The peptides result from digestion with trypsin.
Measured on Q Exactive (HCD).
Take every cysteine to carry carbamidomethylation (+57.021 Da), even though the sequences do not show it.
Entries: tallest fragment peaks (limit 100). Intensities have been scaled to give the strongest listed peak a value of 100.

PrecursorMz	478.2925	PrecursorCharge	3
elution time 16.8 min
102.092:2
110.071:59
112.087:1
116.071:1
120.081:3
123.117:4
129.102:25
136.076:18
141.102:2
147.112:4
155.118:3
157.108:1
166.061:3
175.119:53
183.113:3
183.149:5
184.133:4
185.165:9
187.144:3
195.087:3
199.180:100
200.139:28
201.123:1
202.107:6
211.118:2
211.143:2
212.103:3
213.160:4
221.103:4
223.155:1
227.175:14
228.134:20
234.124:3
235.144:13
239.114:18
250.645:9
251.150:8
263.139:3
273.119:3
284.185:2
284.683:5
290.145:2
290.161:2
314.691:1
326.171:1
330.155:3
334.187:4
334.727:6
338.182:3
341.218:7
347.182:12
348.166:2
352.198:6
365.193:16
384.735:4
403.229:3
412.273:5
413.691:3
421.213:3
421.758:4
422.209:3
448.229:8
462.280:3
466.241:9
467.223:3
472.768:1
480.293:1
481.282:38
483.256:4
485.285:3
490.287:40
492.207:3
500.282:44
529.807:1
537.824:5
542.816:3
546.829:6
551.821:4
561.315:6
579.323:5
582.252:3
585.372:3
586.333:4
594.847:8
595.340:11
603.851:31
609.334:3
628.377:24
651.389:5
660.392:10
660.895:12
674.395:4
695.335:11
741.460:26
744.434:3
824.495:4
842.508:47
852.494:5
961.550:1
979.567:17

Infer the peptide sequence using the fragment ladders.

The 3+ precursor ion, m/z 478.2925, has neutral mass 1431.856 Da.

y fragments, read from the C-terminus, starting with one water and one proton (19.018):
y1 175.119: +156.101 = R
y2 290.145: +115.026 = D
y3 403.229: +113.084 = L/I
y4 500.282: +97.053 = P
y5 628.377: +128.095 = K
y6 741.460: +113.083 = L/I
y7 842.508: +101.048 = T
y8 979.567: +137.059 = H
What is left from the last y ion to MH+: 453.30 = residues not identified by this step

b ladder, starting at 1.007 for a proton, read from the N-terminus:
b2 227.175: +226.168 = a mass that would fit L/I + L/I
b3 341.218: +114.043 = N

b 341.218 plus y 979.567 differs from the neutral mass plus two protons by 113.09 = L/I

These singly charged ions give only part of the sequence: [226.168 Da]NLHTLKPLDR. L = Leu or Ile.

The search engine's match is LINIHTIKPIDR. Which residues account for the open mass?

LI accounts for the 226.168 gap (calc. 226.168).
Its calculated mass is 1431.856 Da, and the precursor gives 1431.856.

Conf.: 0.99
Peak assignments: 110.07 [imm. H], 112.09 [imm. R-NH3], 157.11 [y1-H2O], 175.12 [y1], 183.15 [int. PI-CO], 199.18 [a2], 200.14 [int. IN-CO], 211.12 [int. HT-CO], 211.14 [int. PI], 221.10 [int. HT-H2O], 223.16 [int. IH-CO], 227.18 [b2], 228.13 [int. IN], 239.11 [int. HT], 250.65 [y4 2+], 251.15 [int. IH], 273.12 [y2-NH3], 290.15 [y2], 314.69 [y5 2+], 326.17 [int. PID], 334.19 [int. IHT-H2O], 341.22 [b3], 352.20 [int. IHT], 365.19 [int. NIH], 403.23 [y3], 421.76 [y7 2+], 466.24 [int. NIHT], 480.29 [int. HTIK], 481.28 [y8-H2O 2+], 483.26 [y4-NH3], 490.29 [y8 2+], 500.28 [y4], 537.82 [y9-H2O 2+], 546.83 [y9 2+], 594.85 [y10-H2O 2+], 595.34 [y10-NH3 2+], 603.85 [y10 2+], 628.38 [y5], 651.39 [y11-H2O 2+], 660.39 [y11 2+], 660.90 [y11 2+ isotope], 674.40 [b6-H2O], 741.46 [y6], 824.50 [y7-H2O], 842.51 [y7], 961.55 [y8-H2O], 979.57 [y8]